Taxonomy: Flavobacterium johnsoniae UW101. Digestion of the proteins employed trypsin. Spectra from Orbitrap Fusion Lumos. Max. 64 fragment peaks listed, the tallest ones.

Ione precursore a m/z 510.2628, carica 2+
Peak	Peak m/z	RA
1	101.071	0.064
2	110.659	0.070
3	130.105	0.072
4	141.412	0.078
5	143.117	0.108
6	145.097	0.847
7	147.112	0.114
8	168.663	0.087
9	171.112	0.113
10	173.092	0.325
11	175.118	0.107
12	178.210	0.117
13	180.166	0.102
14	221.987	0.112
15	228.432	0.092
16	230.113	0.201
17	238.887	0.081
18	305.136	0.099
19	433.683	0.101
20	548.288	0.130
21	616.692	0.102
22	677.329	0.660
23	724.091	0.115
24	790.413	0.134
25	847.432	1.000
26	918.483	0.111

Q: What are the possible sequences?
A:
  TAGLEELMR, probability 0.99

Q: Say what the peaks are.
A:
- y1, 175.118
- y4, 548.288
- y5, 677.329
- y6, 790.413
- y7, 847.432
- y8, 918.483
- b2, 173.092
- b3, 230.113
- a2, 145.097
- internal GL-CO, 143.117
- internal GL, 171.112

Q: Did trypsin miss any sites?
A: No missed cleavages.